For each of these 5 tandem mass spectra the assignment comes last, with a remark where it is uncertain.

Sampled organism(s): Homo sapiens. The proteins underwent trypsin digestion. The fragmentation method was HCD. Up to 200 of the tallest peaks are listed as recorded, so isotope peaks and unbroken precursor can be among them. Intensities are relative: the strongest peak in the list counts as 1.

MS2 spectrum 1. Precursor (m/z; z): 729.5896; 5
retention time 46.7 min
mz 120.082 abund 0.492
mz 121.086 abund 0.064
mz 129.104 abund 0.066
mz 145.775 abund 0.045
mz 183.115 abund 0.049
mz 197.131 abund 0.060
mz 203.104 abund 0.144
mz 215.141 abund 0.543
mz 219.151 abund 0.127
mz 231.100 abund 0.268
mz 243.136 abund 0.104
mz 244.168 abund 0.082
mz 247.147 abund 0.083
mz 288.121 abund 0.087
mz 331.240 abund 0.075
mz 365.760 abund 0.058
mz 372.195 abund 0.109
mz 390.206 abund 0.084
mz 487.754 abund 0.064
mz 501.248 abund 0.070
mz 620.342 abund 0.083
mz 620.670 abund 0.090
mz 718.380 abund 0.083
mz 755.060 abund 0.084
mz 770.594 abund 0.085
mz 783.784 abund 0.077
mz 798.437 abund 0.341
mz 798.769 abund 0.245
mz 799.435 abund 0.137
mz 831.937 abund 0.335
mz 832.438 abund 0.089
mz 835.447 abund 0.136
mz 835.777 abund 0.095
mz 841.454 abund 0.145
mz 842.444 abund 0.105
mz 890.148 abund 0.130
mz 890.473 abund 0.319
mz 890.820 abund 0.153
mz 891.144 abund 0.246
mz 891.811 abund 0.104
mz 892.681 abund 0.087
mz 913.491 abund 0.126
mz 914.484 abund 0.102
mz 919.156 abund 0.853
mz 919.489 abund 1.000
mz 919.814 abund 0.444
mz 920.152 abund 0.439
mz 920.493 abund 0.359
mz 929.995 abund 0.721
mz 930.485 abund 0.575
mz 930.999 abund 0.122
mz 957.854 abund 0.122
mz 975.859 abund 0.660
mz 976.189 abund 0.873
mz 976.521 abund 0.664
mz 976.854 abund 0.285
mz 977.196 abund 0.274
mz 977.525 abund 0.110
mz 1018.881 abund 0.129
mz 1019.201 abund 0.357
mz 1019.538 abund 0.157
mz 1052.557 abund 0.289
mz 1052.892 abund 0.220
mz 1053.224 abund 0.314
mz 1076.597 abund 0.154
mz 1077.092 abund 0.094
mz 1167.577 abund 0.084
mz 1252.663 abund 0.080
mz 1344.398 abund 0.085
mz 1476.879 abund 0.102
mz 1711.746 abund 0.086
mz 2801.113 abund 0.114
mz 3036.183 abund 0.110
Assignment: EIFVTEGLSFQLQGHVPVASSSKKDEEEQILAK (90%)
Bonds covered: 11 of 32 | Neutral mass: 3642.912 Da | Order not fixed by the main ion series: E1-I2, G7-L8, F10-Q11, L12-V16, P17-V18, A19-I30, L31-K33
Matched peaks: 919.489 y25³⁺ M+1; 976.189 y27³⁺ M+1; 919.156 y25³⁺; 929.995 y17²⁺; 976.521 y27³⁺ M+2; 975.859 y27³⁺; 215.141 a2; 120.082 imm F; 798.437 y22³⁺; 831.937 y15²⁺; 1053.224 y29³⁺ M+2; 1052.557 y29³⁺; 976.854 y27³⁺ M+3; 231.100 internal TE; 798.769 y22³⁺ M+1; 1052.892 y29³⁺ M+1; 203.104 internal TE-CO; 890.148 y24³⁺; 1018.881 y28³⁺; 219.151 internal FV-CO; 372.195 b3-H2O; 243.136 b2; 832.438 y15²⁺ M+1; 288.121 internal TEG; 390.206 b3; 620.342 y17³⁺; 247.147 internal FV; 1252.663 y23-NH3²⁺; 331.240 y3; 129.104 y1-H2O; 121.086 imm F M+1; 197.131 internal VP

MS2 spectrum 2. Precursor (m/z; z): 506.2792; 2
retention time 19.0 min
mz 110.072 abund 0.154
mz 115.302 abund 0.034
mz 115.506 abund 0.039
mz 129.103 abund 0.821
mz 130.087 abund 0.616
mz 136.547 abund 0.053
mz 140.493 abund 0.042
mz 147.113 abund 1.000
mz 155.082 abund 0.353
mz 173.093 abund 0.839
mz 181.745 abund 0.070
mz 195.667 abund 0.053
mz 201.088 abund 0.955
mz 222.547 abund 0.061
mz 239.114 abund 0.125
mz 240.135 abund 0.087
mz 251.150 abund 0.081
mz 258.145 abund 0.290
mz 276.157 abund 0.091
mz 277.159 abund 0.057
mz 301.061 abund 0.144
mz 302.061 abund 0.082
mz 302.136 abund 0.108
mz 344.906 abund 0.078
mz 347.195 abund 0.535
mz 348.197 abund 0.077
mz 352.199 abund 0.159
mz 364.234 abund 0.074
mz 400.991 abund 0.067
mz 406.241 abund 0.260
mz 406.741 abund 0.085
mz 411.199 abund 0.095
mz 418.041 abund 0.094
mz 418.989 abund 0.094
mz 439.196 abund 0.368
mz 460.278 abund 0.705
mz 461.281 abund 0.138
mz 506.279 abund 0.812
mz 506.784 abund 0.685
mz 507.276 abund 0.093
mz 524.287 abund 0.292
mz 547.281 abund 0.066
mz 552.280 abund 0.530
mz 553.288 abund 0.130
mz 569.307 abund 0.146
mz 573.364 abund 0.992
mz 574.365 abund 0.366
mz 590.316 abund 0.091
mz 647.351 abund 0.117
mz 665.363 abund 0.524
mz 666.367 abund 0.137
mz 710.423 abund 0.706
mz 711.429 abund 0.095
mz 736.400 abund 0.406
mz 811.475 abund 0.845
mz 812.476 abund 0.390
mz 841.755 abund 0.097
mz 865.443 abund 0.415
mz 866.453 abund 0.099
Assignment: AETHILAEK (99%)
Bonds covered: 7 of 8 | Neutral mass: 1010.544 Da | Order not fixed by the main ion series: A1-E2
Matched peaks: 147.113 y1; 573.364 y5; 201.088 b2; 811.475 y7; 173.093 a2; 129.103 y1-H2O; 506.279 p²⁺; 710.423 y6; 460.278 y4; 506.784 p²⁺ M+1; 130.087 y1-NH3; 347.195 y3; 552.280 b5; 665.363 b6; 865.443 b8; 736.400 b7; 812.476 y7 M+1; 439.196 b4; 574.365 y5 M+1; 524.287 a5; 258.145 y2-H2O; 406.241 y7²⁺; 352.199 internal THI; 110.072 imm H; 461.281 y4 M+1; 666.367 b6 M+1; 553.288 b5 M+1; 239.114 internal TH; 647.351 b6-H2O; 302.136 b3; 866.453 b8 M+1; 711.429 y6 M+1; 411.199 a4; 276.157 y2; 406.741 y7²⁺ M+1; 251.150 internal HI; 348.197 y3 M+1; 364.234 internal HIL

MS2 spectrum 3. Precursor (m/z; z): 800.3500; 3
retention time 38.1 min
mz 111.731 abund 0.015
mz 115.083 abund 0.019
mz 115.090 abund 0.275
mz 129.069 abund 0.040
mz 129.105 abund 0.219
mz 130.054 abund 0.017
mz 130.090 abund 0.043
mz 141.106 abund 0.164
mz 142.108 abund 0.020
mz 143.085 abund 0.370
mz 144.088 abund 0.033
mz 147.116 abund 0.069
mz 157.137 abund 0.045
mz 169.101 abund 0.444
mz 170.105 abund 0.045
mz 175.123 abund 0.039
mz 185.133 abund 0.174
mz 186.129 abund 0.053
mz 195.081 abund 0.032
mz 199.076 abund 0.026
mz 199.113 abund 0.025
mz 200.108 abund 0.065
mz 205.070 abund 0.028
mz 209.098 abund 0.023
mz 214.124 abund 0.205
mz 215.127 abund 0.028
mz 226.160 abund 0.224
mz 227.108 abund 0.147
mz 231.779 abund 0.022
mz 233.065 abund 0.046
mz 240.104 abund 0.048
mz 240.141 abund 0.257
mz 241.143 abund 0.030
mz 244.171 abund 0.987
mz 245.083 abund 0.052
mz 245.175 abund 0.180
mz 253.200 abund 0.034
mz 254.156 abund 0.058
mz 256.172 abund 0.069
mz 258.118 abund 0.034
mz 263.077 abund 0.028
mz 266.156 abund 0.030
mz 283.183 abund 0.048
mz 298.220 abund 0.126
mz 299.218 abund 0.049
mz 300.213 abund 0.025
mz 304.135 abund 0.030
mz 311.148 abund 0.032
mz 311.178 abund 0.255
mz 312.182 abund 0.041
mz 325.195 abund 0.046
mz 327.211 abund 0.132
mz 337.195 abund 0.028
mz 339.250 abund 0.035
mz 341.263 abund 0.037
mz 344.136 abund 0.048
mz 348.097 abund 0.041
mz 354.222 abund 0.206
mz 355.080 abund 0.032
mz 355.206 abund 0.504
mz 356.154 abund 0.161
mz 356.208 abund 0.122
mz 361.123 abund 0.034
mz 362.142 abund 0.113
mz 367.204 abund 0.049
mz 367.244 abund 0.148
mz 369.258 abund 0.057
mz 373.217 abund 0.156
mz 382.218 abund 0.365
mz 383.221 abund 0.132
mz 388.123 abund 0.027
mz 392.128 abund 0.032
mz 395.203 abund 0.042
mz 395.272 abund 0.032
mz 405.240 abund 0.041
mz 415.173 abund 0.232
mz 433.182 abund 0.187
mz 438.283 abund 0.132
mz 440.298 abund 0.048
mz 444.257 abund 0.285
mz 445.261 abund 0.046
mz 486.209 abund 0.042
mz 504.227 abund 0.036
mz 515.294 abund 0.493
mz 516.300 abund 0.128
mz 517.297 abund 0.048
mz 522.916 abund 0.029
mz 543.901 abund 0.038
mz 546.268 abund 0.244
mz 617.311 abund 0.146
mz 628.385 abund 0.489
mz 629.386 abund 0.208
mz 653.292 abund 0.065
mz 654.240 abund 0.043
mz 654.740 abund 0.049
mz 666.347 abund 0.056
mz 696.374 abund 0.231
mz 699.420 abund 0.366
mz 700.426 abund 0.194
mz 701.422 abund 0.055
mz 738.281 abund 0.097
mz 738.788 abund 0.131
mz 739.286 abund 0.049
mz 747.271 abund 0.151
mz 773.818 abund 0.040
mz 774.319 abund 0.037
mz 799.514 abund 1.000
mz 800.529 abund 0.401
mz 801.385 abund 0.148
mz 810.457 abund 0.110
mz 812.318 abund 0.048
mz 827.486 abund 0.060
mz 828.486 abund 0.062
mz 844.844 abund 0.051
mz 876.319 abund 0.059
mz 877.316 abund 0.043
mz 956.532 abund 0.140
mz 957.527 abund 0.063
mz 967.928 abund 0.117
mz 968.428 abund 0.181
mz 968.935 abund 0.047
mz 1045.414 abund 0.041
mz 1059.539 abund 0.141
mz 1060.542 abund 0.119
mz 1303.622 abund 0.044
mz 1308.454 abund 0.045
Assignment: (ac)-AAAPAPEEEMDEC(cam)EQALAAEPK (50%); DTGNDWASSSSEANSRC(cam)QTPTK (10%); AAAPAPEEEMDEC(cam)EQALAAEPK(ac) (5%)
Neutral mass: 2398.028 Da
Matched peaks under the best match: no assignments

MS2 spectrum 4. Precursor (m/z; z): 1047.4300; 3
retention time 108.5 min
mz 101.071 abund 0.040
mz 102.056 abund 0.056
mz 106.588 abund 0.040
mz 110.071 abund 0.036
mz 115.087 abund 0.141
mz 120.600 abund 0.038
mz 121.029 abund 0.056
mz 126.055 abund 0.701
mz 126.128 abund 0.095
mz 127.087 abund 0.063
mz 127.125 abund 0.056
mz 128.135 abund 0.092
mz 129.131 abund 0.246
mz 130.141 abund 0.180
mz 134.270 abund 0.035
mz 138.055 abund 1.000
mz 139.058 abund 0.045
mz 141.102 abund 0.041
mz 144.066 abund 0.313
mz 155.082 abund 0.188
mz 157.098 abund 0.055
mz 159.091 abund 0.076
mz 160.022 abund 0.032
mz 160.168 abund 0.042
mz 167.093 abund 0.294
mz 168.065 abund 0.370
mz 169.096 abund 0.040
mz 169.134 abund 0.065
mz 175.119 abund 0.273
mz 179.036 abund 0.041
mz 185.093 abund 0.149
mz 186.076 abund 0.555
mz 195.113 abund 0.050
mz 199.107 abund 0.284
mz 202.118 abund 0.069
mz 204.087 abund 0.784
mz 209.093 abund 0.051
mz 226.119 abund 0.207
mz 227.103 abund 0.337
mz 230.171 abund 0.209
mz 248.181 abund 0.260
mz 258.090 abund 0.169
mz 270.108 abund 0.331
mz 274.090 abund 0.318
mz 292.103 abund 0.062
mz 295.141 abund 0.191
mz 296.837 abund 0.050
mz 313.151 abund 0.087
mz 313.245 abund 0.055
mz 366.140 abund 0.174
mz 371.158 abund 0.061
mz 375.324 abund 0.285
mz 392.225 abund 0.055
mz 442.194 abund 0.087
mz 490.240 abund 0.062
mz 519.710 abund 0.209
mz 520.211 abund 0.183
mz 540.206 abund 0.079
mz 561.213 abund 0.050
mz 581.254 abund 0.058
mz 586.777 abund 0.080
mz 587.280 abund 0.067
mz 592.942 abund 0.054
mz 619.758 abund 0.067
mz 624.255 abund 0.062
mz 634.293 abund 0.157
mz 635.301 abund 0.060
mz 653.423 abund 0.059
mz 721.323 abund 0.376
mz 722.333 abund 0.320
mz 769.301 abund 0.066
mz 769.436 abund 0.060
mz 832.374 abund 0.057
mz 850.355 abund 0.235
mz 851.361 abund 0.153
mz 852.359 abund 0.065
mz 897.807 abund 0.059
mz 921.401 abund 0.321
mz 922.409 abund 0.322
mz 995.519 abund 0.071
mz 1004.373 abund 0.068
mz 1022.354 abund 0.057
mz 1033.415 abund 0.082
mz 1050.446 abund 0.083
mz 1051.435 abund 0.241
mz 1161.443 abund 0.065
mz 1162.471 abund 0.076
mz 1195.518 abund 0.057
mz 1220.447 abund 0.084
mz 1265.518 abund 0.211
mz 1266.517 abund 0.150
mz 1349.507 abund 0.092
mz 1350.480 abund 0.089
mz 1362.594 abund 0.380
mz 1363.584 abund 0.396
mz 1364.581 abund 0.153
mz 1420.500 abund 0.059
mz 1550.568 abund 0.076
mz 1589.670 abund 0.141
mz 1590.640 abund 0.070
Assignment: (carb)-C(cam)PAPGDTQHSEEAEPEPSQEAESGSWER (90%)
Bonds covered: 9 of 27 | Neutral mass: 3139.268 Da | Order not fixed by the main ion series: C1-E16, S18-Q19, G24-S25, W26-E27
Matched peaks: 1362.594 y12; 721.323 y6; 922.409 y8 M+1; 921.401 y8; 175.119 y1; 850.355 y7; 1265.518 y11; 634.293 y5; 851.361 y7 M+1; 1266.517 y11 M+1; 1050.446 y9; 1033.415 y9-NH3; 159.091 imm W; 852.359 y7 M+2; 490.240 y3; 635.301 y5 M+1; 102.056 imm E; 101.071 imm Q; 110.071 imm H

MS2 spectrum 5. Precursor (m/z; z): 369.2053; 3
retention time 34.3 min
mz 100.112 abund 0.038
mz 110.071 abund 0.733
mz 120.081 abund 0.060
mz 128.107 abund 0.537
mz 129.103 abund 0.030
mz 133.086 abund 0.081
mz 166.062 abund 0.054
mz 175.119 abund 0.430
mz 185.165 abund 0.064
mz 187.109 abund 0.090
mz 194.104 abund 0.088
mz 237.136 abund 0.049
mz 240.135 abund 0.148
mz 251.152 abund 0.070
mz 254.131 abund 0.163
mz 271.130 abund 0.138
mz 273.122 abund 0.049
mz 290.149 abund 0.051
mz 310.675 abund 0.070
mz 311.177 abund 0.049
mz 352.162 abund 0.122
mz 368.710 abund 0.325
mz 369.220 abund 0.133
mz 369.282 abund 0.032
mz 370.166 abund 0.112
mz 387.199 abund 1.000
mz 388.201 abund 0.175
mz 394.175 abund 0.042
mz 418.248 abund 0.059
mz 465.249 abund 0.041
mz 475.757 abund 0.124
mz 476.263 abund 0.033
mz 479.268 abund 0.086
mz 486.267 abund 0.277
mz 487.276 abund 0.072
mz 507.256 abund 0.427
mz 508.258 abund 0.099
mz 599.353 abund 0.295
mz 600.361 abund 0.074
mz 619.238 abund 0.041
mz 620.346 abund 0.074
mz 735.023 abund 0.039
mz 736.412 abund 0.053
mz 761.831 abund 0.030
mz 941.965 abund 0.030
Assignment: (ac)-IDVHLVPDR (99%)
Bonds covered: 8 of 8 | Neutral mass: 1104.594 Da | Order not fixed by the main ion series: none
Matched peaks: 387.199 y3; 110.071 imm H; 128.107 a1; 175.119 y1; 507.256 b4; 599.353 y5; 486.267 y4; 388.201 y3 M+1; 254.131 b4²⁺; 271.130 b2; 475.757 y8²⁺; 352.162 internal DVH; 508.258 b4 M+1; 194.104 y3²⁺; 620.346 b5; 600.361 y5 M+1; 310.675 b5²⁺; 251.152 internal HL; 418.248 y7²⁺; 736.412 y6; 290.149 y2; 273.122 y2-NH3; 237.136 internal VH; 311.177 b5²⁺ M+1; 465.249 internal DVHL; 476.263 y8²⁺ M+1